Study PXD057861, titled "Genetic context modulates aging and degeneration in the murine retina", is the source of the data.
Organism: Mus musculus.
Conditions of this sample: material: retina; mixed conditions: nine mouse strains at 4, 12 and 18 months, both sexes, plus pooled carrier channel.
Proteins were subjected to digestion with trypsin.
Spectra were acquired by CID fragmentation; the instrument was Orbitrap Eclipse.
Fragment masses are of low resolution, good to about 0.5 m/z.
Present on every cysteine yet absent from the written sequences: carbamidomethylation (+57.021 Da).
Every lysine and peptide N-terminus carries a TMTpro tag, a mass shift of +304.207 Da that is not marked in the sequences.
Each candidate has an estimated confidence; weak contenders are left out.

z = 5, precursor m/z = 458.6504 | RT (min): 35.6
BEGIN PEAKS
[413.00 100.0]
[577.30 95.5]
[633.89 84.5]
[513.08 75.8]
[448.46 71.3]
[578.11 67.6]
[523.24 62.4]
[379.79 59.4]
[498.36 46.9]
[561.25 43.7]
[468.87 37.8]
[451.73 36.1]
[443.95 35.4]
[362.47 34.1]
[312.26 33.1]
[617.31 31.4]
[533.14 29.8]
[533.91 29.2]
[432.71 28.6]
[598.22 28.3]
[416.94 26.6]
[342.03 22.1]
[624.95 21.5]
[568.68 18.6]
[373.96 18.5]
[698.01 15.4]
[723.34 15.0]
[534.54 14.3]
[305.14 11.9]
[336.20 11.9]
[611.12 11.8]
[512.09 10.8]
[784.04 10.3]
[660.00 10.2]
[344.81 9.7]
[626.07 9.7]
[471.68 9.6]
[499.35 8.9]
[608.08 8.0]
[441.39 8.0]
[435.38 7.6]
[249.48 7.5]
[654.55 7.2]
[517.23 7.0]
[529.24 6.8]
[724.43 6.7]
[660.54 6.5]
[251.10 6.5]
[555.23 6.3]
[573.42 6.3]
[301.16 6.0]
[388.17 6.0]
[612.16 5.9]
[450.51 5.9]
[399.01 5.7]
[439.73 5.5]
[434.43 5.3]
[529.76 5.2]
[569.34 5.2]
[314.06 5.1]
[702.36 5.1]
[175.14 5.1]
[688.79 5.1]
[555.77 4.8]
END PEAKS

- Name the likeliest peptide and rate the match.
  SKAEELHYPQGEHR
Probability correct: 0.99

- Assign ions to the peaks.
  175.14 (y1), 312.26 (y2), 342.03 (y8^3+), 362.47 (y6^2+), 379.79 (y9^3+), 413.00 (b2^2+), 441.39 (y3), 443.95 (y7^2+), 448.46 (b3^2+), 468.87 (b7^3+), 498.36 (y4), 499.35 (y4 iso1), 513.08 (b4^2+), 523.24 (b8^3+), 577.30 (b5^2+), 598.22 (b10^3+), 617.31 (b11^3+), 698.01 (y11^2+), 702.36 (b7^2+), 723.34 (y6), 724.43 (y6 iso1), 784.04 (b8^2+)